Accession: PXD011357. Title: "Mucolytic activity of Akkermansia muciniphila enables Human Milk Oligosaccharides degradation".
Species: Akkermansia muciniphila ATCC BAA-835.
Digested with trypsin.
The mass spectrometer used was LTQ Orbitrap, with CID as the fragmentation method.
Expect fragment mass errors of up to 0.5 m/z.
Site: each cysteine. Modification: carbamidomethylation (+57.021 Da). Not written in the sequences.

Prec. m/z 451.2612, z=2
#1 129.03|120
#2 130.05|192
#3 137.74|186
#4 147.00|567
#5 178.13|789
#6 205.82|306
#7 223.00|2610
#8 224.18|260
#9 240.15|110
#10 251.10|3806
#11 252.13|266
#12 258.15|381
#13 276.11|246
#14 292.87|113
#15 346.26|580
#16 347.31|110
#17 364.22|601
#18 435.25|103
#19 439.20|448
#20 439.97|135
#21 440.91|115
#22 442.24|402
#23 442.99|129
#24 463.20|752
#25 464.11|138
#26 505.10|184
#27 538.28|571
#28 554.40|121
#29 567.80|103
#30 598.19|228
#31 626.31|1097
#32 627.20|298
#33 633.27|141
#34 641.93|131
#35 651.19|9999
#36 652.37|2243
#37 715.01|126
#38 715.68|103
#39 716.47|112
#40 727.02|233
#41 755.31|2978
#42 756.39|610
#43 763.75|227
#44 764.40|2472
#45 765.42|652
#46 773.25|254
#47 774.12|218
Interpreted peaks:
* 147.00 = y1
* 276.11 = y2
* 439.20 = y3
* 538.28 = y4
* 651.19 = y5
* 764.40 = y6
* 251.10 = b2
* 364.22 = b3
* 463.20 = b4
* 626.31 = b5
* 755.31 = b6
* 258.15 = y2-H2O
* 346.26 = b3-H2O
* 223.00 = a2 or b4-H2O++
* 442.24 = prec-H2O++
* 464.11 = b4 13C
* 627.20 = b5 13C
* 652.37 = y5 13C
* 756.39 = b6 13C
* 765.42 = y6 13C
Sequences that fit:
  HILVYEK, secure, 99%
Intensity explained: 86%; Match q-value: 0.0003; Source protein: Tetratricopeptide TPR_2 repeat protein (Amuc_0025, B2UL83); Order not shown by the fragments: none